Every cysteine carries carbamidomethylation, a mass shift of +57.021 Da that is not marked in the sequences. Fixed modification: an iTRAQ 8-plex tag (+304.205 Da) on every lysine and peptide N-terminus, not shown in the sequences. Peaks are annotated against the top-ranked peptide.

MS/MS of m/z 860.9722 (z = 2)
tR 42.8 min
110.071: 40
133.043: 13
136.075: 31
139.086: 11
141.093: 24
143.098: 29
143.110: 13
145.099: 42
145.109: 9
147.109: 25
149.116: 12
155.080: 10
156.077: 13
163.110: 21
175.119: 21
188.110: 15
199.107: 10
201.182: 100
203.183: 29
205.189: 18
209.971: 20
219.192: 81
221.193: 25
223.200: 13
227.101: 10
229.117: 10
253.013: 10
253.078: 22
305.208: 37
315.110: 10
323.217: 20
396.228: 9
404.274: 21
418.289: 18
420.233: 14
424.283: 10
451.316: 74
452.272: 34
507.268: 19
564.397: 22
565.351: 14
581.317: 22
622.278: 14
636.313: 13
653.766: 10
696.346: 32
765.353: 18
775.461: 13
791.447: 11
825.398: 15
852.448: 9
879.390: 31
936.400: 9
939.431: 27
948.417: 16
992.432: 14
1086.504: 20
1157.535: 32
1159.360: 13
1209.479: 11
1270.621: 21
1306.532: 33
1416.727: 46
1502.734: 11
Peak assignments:
  451.316 y1
  452.272 b1
  696.346 b3
  1157.535 b7
  939.431 b5
  581.317 b2
  564.397 y2
  1270.621 b8
  1086.504 b6
  825.398 b4
  424.283 a1
  852.448 p-NH3 2+
Best candidate: FEDENFALK (prob. 0.99)
Mods: only the fixed ones
Matched intensity: 22%
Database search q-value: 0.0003
Source protein: Peptidyl-prolyl cis-trans isomerase (C7M84_014842, G5D053)
Protein positions: 83-91
Organism: Penaeus vannamei
Measured neutral mass: 1719.930 Da

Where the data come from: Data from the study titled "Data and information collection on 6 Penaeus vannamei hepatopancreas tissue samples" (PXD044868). This sample is of Penaeus vannamei origin. Conditions of this sample: material: hepatopancreas; treatment: white spot syndrome virus infection; time: 12 h post infection. Proteins were cut into peptides with trypsin. Data acquired on Q Exactive HF.